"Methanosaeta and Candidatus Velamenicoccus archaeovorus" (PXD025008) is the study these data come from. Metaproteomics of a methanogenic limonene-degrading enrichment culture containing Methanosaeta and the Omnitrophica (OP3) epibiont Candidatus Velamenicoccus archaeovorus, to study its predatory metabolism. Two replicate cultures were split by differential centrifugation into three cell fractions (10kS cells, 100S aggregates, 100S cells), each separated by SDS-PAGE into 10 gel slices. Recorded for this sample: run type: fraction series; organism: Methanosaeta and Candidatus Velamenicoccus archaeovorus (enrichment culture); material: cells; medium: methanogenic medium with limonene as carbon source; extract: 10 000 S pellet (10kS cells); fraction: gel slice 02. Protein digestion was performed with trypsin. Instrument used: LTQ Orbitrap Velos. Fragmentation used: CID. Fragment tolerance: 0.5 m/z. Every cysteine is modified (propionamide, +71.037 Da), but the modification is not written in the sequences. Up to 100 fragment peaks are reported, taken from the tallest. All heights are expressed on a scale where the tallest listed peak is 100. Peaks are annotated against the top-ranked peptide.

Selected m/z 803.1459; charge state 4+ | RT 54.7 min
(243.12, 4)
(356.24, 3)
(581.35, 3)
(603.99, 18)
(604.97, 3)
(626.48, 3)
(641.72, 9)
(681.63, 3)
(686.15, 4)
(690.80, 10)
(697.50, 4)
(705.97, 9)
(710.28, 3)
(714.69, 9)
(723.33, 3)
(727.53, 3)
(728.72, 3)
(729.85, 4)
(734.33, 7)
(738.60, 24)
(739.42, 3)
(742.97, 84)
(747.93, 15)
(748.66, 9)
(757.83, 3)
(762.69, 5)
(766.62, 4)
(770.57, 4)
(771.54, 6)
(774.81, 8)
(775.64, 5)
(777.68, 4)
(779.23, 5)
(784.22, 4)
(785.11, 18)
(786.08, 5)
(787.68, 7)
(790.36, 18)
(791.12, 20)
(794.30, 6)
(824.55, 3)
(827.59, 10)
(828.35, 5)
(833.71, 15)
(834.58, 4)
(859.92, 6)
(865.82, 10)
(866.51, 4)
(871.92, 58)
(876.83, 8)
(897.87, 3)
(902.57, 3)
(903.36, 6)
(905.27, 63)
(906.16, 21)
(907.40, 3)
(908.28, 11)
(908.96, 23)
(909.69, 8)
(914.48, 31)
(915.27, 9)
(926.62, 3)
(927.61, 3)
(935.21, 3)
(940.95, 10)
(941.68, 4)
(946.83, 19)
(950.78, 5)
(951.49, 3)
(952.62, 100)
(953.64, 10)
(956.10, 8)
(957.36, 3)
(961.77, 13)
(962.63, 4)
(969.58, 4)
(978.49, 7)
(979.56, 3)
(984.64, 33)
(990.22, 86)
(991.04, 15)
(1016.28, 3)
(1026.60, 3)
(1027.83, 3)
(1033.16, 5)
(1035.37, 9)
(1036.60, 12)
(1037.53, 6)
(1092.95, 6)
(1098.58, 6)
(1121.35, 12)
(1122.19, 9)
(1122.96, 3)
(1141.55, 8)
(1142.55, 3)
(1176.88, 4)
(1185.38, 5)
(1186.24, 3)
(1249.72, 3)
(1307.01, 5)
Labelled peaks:
mz,ion
626.48,y5
697.50,y6 +A
926.62,y8 +DN
1098.58,y10 +TA
705.97,y13^2 +QAL
774.81,y14^2 +H
876.83,y16^2 +FG
905.27,y17^2 +G
603.99,y17^3
961.77,y18^2 +I
1035.37,y19^2 +F
1121.35,y21^2 +GD
747.93,y21^3
1249.72,y23^2 +EQ
833.71,y23^3
871.92,y24^3 +N
914.48,y25^3 +Q
990.22,y27^3 +LN
243.12,b2 +LE
356.24,b3 +L
969.58,b8
1141.55,b10 +GD
951.49,b8-18
641.72,y18^3 or y12^2
Possible peptides:
* LELNQNEQGDFIGFGHQALTADNAQHTLK [99%]
Modifications: none; Matched intensity: 36%; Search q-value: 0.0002; Order not fixed by the main ion series: L1-E2, E7-Q8, G9-D10, F14-G15, Q17-L19, T20-A21, D22-N23, Q25-K29